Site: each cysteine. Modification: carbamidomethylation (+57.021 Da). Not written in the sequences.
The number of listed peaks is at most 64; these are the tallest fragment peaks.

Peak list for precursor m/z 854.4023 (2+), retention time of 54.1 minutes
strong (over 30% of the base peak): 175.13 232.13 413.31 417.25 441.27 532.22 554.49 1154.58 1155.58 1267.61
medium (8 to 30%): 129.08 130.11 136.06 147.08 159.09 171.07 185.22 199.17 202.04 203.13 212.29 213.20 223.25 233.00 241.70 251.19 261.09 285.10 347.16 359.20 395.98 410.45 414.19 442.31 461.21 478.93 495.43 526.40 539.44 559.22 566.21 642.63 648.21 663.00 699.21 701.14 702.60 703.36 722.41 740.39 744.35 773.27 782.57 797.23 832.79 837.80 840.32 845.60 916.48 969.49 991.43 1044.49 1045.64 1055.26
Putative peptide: VGFHLYNTEDDLER
P(correct): 0.99
Modified residues: none
Error: +0.0 ppm
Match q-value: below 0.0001
Protein match: Aminotransferase class V (MSMEI_0952, I7FXD8)
Location: 324-337
Precursor neutral mass: 1706.790 Da
Matched peaks:
y1 +R: 175.13
y3 +LE: 417.25
y4 +D: 532.22
y8: 991.43
y9 +Y: 1154.58
y10 +L: 1267.61
b4: 441.27
b5 +L: 554.49
b9-NH3: 1044.49
a2: 129.08
a4: 413.31
a5: 526.40
precursor-H2O++: 845.60
Imm-Y: 136.06
b9-NH3 M+1: 1045.64
y9 M+1: 1155.58

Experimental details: Sampled organism(s): Mycolicibacterium smegmatis. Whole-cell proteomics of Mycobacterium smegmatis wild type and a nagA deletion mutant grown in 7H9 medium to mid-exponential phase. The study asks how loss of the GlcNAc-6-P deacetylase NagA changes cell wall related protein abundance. Sample conditions: material: whole cells; medium: Middlebrook 7H9; time: mid-exponential phase (OD600 0.8); genotype: wild type. The proteins were cleaved with trypsin. Data were collected on Orbitrap Fusion. MS2 resolution: low (0.5 m/z tolerance).